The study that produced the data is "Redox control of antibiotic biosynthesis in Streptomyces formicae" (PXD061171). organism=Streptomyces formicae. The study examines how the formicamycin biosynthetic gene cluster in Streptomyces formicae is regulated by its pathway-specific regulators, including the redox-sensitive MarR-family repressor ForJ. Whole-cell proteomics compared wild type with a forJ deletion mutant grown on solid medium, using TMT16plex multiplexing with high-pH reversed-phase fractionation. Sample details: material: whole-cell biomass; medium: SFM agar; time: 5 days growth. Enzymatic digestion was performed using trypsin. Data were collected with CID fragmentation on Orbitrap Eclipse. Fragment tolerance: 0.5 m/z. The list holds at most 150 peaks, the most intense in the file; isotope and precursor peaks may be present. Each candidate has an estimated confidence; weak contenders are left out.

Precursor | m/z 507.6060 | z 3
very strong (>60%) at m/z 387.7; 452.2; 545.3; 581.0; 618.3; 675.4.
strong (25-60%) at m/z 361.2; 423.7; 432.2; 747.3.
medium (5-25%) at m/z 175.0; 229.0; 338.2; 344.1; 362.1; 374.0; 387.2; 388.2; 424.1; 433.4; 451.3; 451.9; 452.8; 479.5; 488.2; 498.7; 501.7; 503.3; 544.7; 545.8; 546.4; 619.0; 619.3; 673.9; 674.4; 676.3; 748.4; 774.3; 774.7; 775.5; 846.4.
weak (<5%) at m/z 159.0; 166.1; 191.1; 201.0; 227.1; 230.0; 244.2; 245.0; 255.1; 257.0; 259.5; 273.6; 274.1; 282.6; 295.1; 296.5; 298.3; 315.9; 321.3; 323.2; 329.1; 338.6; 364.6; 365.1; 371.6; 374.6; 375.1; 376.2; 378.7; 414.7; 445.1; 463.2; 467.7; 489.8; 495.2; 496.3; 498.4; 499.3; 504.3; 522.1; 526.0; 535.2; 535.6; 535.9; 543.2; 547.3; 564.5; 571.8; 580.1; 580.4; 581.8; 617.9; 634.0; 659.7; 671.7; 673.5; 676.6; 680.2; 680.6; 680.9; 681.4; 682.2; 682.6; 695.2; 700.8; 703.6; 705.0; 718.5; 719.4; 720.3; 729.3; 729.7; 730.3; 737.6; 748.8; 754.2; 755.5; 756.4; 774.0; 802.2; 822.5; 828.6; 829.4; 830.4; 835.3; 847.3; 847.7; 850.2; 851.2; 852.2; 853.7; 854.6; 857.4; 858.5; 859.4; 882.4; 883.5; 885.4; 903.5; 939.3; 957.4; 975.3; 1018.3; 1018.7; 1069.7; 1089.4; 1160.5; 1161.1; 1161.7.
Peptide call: (tmtpro)-AGLEVEDAAWR
Chance of being right: 99%
Mods: a TMTpro tag on the N-terminus
Molecular formula: C61[13C]7H106N16[15N]2O21
Calculated mass: 1519.7955 Da
Matched intensity: 61%
Backbone bonds with an ion: 8 of 10
Observed mass: 1519.796 Da
Order not shown by the fragments: A1-L3
Fragment matches: b_4 = 675.4, b_9^2 = 581.0, y_5 = 618.3, b_5^2 = 387.7, b_6^2 = 452.2, y_6 = 747.3, y_2 = 361.2, y_3 = 432.2, y_7^2 = 423.7, y_4 = 503.3, y_6^2 = 374.0, b_4^2 = 338.2, b_5 = 774.3, y_6 13C = 748.4, b_4 13C = 676.3, b_10^2 = 673.9, y_7 = 846.4, y_1 = 175.0, y_2-17 = 344.1, y_2 13C = 362.1, y_8^2 = 488.2, y_6-18 = 729.3, y_7 13C = 847.3, y_4 13C = 504.3